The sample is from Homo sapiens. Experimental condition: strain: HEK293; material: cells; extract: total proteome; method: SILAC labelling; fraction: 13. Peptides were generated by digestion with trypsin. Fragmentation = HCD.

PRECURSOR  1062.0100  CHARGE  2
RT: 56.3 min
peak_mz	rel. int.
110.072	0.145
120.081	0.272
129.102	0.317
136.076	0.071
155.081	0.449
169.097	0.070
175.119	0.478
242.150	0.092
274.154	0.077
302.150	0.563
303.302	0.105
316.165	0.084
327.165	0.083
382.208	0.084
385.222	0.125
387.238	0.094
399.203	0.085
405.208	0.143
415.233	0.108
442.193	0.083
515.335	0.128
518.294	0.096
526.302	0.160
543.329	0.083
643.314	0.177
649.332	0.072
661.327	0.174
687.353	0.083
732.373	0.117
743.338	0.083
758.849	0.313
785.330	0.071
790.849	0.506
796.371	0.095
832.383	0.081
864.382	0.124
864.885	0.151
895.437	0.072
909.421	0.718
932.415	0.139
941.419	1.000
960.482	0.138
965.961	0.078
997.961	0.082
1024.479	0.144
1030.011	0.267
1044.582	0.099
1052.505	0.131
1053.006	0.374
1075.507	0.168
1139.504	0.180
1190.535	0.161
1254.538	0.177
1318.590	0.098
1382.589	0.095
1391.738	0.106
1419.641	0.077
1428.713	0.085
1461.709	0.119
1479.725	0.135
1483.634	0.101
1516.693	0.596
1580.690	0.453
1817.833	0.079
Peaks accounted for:
175.119	y1
405.208	y3
518.294	y4
649.332	y5
796.371	y6
895.437	y7
1024.479	y8
1139.504	y9
1254.538	y10
1382.589	y11
1483.634	y12
1580.690	y13
790.849	y13^2
864.382	y14^2
941.419	y16^2
997.961	y17^2
543.329	b5
732.373	y6-CH4SO
960.482	y8-CH4SO
1075.507	y9-CH4SO
1190.535	y10-CH4SO
1318.590	y11-CH4SO
1419.641	y12-CH4SO
1516.693	y13-CH4SO
758.849	y13-CH4SO^2
832.383	y14-CH4SO^2
1817.833	y16-CH4SO
909.421	y16-CH4SO^2
932.415	y16-H2O^2
965.961	y17-CH4SO^2
526.302	b5-NH3
515.335	a5
1030.011	p-CH4SO^2
1053.006	p-H2O^2
155.081	internal-PG
302.150	internal-PGF
327.165	internal-PTQ
399.203	internal-PGFP
415.233	internal-LPGF
442.193	internal-PTQD
120.081	imm F
864.885	y14^2 iso1
Peptide: KLPGFPTQDDEVM[+15.9949]MLTER
Assignment confidence: highly likely, 95%
Competing matches: KLPGFPTQDDEVMM[+15.9949]LTER (less likely, 5%)
Modified residues: oxidation on M13
Molecular formula: C91H147N23O31S2
Calculated mass: 2122.0075 Da
Precursor error: -1.0 ppm
Backbone bonds with an ion: 15 of 17
Measured neutral mass: 2122.005 Da
Stretches of unproven order: P3-G4, T16-E17